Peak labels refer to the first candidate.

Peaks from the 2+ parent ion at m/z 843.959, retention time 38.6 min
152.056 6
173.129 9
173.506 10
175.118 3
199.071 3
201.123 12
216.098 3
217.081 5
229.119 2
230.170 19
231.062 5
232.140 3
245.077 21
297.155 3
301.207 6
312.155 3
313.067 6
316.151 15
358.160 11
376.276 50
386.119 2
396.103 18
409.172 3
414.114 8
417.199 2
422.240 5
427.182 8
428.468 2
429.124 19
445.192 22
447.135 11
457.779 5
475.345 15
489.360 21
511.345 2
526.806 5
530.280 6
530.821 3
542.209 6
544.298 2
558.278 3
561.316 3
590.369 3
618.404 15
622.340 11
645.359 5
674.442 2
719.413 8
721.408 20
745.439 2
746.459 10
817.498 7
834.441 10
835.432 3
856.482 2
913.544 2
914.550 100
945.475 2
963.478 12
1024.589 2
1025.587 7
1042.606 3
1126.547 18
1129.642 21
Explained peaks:
914.550  y6
376.276  y1
445.192  b4
1129.642  y8
489.360  y2
245.077  int(DE)
230.170  whole tag
618.404  y3
316.151  b3
201.123  b2
358.160  int(LDE)
746.459  y4
173.129  a2
427.182  b4-H2O
817.498  y5
1025.587  y7-NH3
530.280  a5
217.081  int(DE-CO)
457.779  y6^2
216.098  int(SQ)
558.278  b5
1042.606  y7
297.155  int(QPA)
229.119  int(LD)
417.199  a4
1024.589  y7-H2O
Peptide: SLDEISQPAQELK[+229.1629] (confident)
Calculated mass: 1685.9039 Da | Backbone bonds with an ion: 11 of 12 | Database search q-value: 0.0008 | Protein: Collagen alpha-3(VI) chain (COL6A3, P12111) | Location: 561-573 | Taxon: Homo sapiens | Observed mass: 1685.903 Da

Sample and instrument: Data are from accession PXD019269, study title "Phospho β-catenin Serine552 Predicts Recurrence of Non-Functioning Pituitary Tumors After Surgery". The sample was taken from Homo sapiens. Conditions of this sample: material: pituitary tumour tissue; clinical group: non-functioning pituitary tumour; extract: TiO2 phosphopeptide enrichment; tmt channels: non-invasive/non-recurrent (126), invasive (127, 129), recurrent (130); fraction: bRPLC fraction 6. Proteins were cut into peptides with trypsin. Spectra were acquired by HCD fragmentation; the instrument was LTQ Orbitrap.